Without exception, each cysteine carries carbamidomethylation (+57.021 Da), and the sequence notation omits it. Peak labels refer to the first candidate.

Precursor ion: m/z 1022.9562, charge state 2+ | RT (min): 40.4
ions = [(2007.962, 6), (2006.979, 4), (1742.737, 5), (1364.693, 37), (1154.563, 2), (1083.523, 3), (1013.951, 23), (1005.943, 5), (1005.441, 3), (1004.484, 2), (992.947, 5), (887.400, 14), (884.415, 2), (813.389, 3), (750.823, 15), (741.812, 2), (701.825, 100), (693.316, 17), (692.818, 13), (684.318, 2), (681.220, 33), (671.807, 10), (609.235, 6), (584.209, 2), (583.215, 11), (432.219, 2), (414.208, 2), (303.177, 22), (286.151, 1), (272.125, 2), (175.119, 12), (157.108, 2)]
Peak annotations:
175.119  y1 +R
303.177  y3 +GA
432.219  y4 +E
813.389  y7 +FYA
884.415  y8 +A
1083.523  y10 +AQ
1154.563  y11 +A
1364.693  y13 +PI
887.400  y17²⁺
272.125  b3 +AAE
681.220  b7
1742.737  b17
157.108  y1-H2O
286.151  y3-NH3
414.208  y4-H2O
750.823  y14-NH3²⁺
1013.951  precursor-H2O²⁺
Peptide: AAEAQGDPIAAQAFYAEGAR + a calcium ion in place of two protons (+37.947 Da) (site open)
Confidence: tentative
Neutral mass: 2043.898 Da

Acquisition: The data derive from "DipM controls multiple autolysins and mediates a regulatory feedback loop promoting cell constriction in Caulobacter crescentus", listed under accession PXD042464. Sample from Caulobacter vibrioides. Sample details: strain: NA1000 derivative; material: cells; extract: anti-FLAG co-immunoprecipitation after formaldehyde crosslinking. The proteins were cleaved with trypsin. Which instrument and fragmentation? Q Exactive Plus and HCD.